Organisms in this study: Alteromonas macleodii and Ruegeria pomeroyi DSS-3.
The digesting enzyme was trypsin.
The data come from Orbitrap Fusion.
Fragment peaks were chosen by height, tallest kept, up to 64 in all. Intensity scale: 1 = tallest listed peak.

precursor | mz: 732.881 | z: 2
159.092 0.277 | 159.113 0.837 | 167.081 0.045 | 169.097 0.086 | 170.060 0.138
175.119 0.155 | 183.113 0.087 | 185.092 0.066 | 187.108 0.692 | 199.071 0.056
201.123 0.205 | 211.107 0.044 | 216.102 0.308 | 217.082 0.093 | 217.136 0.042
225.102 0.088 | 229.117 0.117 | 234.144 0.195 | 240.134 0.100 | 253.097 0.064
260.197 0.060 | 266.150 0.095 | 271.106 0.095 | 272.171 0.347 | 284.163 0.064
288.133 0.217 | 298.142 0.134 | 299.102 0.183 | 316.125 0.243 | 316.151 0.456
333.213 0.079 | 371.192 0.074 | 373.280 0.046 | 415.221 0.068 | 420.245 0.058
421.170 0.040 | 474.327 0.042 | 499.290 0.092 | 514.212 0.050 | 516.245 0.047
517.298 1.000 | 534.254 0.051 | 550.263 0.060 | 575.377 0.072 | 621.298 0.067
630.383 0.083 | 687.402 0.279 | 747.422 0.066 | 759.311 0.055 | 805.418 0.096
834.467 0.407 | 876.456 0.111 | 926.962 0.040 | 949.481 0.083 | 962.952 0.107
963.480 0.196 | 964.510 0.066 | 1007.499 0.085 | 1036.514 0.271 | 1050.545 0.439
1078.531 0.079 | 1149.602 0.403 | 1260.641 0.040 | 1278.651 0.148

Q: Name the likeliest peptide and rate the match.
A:
* SVEVSEFGLPSVSK | 99%

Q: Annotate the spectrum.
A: 234.144: y2, 333.213: y3, 420.245: y4, 517.298: y5, 630.383: y6, 687.402: y7, 834.467: y8, 1050.545: y10, 1278.651: y12, 187.108: b2, 316.151: b3, 415.221: b4, 499.290: y5-H2O, 1260.641: y12-H2O, 169.097: b2-H2O, 298.142: b3-H2O, 159.113: a2, 167.081: int. PS-H2O, 185.092: int. PS, 199.071: int. SE-H2O, 201.123: int. VE-CO, 211.107: int. VE-H2O, 217.082: int. SE, 229.117: int. VE, 266.150: int. PSV-H2O, 284.163: int. PSV, 371.192: int. PSVS, 421.170: int. SEFG
Probable second peptide in the scan: WEISDSGDTTLLK/2 at m/z 732.86, with 260.197: y2, 373.280: y3, 474.327: y4, 516.245: b4, 575.377: y5, 747.422: y7, 949.481: y9, 1036.514: y10, 1149.602: y11